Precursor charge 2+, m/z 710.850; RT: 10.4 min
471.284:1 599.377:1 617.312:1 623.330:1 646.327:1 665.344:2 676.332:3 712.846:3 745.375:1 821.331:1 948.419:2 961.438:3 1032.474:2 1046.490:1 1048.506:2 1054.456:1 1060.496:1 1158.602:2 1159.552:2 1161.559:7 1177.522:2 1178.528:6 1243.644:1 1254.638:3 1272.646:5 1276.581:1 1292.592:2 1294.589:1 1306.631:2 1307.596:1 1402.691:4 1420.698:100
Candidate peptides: {"KMTVTDQVNC[Carbamidomethyl]PK": 0.90}
Formula: C58H101N17O20S2
Calculated monoisotopic mass: 1419.6850 Da
Interpreted peaks:
y5	617.31
b6	676.33
y6	745.38
y8	961.44
y9	1060.50
y10	1161.56
b10	1177.52
y11	1292.59
parent	1420.70

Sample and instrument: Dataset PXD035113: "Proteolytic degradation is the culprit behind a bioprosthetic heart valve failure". Species of origin: Homo sapiens. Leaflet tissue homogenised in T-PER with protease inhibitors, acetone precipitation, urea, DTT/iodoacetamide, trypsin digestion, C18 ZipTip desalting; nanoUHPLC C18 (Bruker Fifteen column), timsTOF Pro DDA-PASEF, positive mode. The enzyme used for digestion was trypsin.